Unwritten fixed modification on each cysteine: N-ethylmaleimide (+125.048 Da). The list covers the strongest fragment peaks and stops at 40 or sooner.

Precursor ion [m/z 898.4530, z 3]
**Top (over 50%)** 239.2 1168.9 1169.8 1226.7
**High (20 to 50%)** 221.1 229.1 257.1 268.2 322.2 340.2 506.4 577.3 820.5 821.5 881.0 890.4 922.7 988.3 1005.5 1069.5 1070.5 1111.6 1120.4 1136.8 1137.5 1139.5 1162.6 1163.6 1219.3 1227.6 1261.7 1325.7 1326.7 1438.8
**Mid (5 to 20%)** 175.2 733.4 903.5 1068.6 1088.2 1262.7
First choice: (+42.01)-LTTPTYGDLNHLVSATM(+15.99)SGVTTSLR, 0.90
Modified residues: acetylation on the N-terminus and oxidation on M17; Explained intensity: 52%; Bond coverage: 14 of 24; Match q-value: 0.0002; Order taken from the database: L1-T2, G7-H11, T16-M17, G19-V20, T21-L24
Explained peaks: 1168.9 is y22^2; 1226.7 is y12; 340.2 is b3-18; 1120.4 is y21^2; 820.5 is y8; 1227.6 is y12 isotope; 988.3 is y19^2; 229.1 is a2; 257.1 is b2; 1325.7 is y13; 577.3 is y5; 1219.3 is y23^2; 1326.7 is y13 isotope; 821.5 is y8 isotope; 1069.5 is y20^2; 1139.5 is y11; 1438.8 is y14; 1068.6 is y10; 733.4 is y7; 175.2 is y1

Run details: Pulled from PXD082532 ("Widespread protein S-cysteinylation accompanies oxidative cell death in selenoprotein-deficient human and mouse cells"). The study covers Homo sapiens and Mus musculus. Digestion enzyme: trypsin. Instrument: Orbitrap Fusion Lumos (fragmentation by HCD). Low-resolution MS/MS; allow 0.5 m/z on fragment masses.